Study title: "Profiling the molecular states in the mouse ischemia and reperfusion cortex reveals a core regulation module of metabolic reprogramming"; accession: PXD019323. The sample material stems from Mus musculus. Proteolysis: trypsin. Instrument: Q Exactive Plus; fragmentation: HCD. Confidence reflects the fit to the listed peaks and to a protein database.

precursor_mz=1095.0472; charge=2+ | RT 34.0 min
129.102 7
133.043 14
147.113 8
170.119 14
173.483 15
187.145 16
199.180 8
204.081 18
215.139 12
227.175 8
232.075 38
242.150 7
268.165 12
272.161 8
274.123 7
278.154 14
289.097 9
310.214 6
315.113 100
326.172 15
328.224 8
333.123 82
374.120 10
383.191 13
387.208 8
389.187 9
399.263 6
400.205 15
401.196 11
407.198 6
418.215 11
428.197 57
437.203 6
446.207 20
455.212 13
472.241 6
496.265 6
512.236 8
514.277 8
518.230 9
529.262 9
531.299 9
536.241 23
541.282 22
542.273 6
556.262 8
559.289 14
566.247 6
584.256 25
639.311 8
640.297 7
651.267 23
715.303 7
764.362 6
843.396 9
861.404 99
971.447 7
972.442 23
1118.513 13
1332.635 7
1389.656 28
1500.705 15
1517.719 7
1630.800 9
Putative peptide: C(cam)ATILLQGK(hib)EQPLDEEMK
Conf.: 0.90
Calculated mass: 2188.0756 Da
Error: +2.0 ppm
Matched intensity: 82%
Bonds covered: 14 of 17
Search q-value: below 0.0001
Species: Mus musculus
Residues whose order the peaks leave open: C1-A2, E10-Q11, P12-L13
Peak assignments:
* 147.113 = y1
* 278.154 = y2
* 407.198 = y3
* 536.241 = y4
* 651.267 = y5
* 861.404 = y7
* 1118.513 = y9
* 1332.635 = y10
* 1389.656 = y11
* 1517.719 = y12
* 1630.800 = y13
* 232.075 = b2
* 333.123 = b3
* 446.207 = b4
* 559.289 = b5
* 129.102 = y1-H2O
* 389.187 = y3-H2O
* 518.230 = y4-H2O
* 843.396 = y7-H2O
* 971.447 = y8-H2O
* 972.442 = y8-NH3
* 315.113 = b3-H2O
* 428.197 = b4-H2O
* 541.282 = b5-H2O
* 133.043 = a1
* 204.081 = a2
* 418.215 = a4
* 531.299 = a5
* 187.145 = internal TI-CO
* 199.180 = internal IL-CO
* 215.139 = internal TI
* 227.175 = internal IL
* 242.150 = internal LQ
* 272.161 = internal GK(hib)
* 310.214 = internal TIL-H2O
* 326.172 = internal PLD
* 328.224 = internal TIL
* 374.120 = internal DEE
* 399.263 = internal ATIL
* 455.212 = internal PLDE
* 472.241 = internal K(hib)EQ
* 529.262 = internal QGK(hib)E
* 584.256 = internal PLDEE
* 715.303 = internal PLDEEM